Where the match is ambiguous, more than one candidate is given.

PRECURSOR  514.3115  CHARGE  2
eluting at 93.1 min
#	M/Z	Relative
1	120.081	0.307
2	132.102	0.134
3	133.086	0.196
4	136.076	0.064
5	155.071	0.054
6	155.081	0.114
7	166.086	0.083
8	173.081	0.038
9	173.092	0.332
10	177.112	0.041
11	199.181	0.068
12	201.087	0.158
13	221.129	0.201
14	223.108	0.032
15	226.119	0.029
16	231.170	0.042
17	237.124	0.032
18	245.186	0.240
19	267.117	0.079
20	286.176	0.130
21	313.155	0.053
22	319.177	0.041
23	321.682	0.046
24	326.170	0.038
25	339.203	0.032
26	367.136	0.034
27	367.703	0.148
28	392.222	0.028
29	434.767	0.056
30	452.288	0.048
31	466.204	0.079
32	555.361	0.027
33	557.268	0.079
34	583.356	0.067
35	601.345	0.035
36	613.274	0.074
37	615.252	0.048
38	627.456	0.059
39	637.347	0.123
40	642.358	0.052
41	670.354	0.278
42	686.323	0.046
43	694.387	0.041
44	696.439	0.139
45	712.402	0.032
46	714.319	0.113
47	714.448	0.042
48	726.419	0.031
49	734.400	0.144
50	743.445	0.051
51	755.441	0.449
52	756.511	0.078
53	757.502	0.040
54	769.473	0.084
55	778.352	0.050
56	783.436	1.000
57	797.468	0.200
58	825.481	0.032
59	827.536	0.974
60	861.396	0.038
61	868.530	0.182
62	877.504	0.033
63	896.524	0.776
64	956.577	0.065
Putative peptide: AEAERLLLI
Confidence: 99%
Elemental formula: C46H82N12O14; Share of listed intensity explained: 57%; Cleavages seen: 7 of 8; Protein match: Anillin (ANLN, Q9NQW6); Residues: 757-765; Organism: Homo sapiens; Residues the ladder does not order: A3-E4
Fragment annotation: {"132.10": "y1", "245.19": "y2", "627.46": "y5", "827.54": "y7", "956.58": "y8", "201.09": "b2", "557.27": "b5", "670.35": "b6", "783.44": "b7", "392.22": "b7(2+)", "896.52": "b8", "173.09": "a2", "642.36": "a6", "755.44": "a7", "868.53": "a8"}
Probably co-isolated: TFDGHGVFF, charge 2, m/z 513.74; its peaks: y1 166.09, y2 313.16, b6 615.25, b7 714.32, y7 778.35, b8 861.40

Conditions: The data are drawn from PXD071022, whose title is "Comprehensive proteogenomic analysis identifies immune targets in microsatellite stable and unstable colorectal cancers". Biological source: Homo sapiens. Conditions of this sample: material: primary tumor tissue (sigmoid colon); clinical group: colon adenocarcinoma; extract: HLA class I peptides (W6/32 immunoprecipitation). Data were acquired on peptides that had not been treated with a protease. Tandem mass spectra were obtained on Orbitrap Ascend.